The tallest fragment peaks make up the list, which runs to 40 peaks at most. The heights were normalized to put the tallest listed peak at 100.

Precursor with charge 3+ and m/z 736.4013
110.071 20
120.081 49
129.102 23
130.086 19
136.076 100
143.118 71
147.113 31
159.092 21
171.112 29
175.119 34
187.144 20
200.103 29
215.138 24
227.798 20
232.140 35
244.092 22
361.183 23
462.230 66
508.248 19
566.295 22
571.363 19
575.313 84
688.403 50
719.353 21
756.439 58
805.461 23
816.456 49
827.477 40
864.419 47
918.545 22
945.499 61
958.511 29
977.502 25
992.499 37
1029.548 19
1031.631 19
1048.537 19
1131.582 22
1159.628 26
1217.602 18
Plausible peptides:
1) EQHLLDQLATLEQLLTEGR: 90%
Monoisotopic mass: 2206.1594 Da | Mass error: +10.3 ppm | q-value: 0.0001 | From protein: Tripartite motif-containing protein 26 (Trim26, Q99PN3) | Organism: Mus musculus | Measured neutral mass: 2206.182 Da
Interpreted peaks:
110.071 20 immonium H
120.081 49 ?
129.102 23 ?
130.086 19 ?
136.076 100 ?
143.118 71 ?
147.113 31 ?
159.092 21 ?
171.112 29 ?
175.119 34 y1+
187.144 20 TL-CO internal
200.103 29 ?
215.138 24 TL internal
227.798 20 ?
232.140 35 y2+
244.092 22 DQ internal
361.183 23 y3+
462.230 66 y4+
508.248 19 b4+
566.295 22 b10-H2O++
571.363 19 ?
575.313 84 y5+
688.403 50 y6+
719.353 21 ?
756.439 58 ?
805.461 23 ?
816.456 49 y7+
827.477 40 ?
864.419 47 b7+
918.545 22 ?
945.499 61 y8+
958.511 29 ?
977.502 25 b8+
992.499 37 ?
1029.548 19 ?
1031.631 19 ?
1048.537 19 b9+
1131.582 22 b10-H2O+
1159.628 26 y10+
1217.602 18 ?

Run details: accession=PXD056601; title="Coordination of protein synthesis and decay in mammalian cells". Source organism: Mus musculus. Digestion was done with trypsin. Which instrument and fragmentation? Orbitrap Exploris 480 and HCD.